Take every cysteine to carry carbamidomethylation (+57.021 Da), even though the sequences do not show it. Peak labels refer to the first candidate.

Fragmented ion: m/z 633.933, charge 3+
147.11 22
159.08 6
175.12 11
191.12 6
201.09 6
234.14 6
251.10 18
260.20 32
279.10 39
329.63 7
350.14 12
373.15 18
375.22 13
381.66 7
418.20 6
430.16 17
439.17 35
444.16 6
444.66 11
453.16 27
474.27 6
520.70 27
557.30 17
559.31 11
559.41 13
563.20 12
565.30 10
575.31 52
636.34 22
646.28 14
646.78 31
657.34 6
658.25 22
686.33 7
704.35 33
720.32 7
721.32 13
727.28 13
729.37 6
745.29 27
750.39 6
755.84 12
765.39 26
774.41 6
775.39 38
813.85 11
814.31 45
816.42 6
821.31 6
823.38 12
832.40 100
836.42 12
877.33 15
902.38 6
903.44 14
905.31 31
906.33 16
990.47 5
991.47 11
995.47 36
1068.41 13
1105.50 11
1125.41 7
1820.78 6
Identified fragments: 147.11 = y1 +K, 260.20 = y2 +I, 375.22 = y3 +D, 575.31 = y5 +AE, 704.35 = y6 +E, 775.39 = y7 +A, 832.40 = y8 +G, 995.47 = y9 +Y, 658.25 = b5, 329.63 = b5++, 745.29 = b6 +S, 373.15 = b6++, 905.31 = b7 +C, 453.16 = b7++, 1125.41 = b9 +YG, 563.20 = b9++, 686.33 = y6-H2O, 727.28 = b6-H2O, 444.16 = b7-H2O++, 444.66 = b7-NH3++, 877.33 = a7, 201.09 = int AE
Plausible peptides:
1) PDRCESCYGAEAEDIK - 0.99
Modifications: only the fixed ones | Explained intensity: 48% | Bonds covered: 10 of 15 | Protein's organism: Homo sapiens | Neutral mass: 1898.777 Da | Order taken from the database: P1-E5, A12-E13

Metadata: Species sampled: Homo sapiens. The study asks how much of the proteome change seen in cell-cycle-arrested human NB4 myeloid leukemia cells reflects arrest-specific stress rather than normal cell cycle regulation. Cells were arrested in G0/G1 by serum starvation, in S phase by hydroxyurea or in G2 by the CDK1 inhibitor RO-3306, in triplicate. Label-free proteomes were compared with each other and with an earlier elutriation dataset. Fragmentation method: HCD.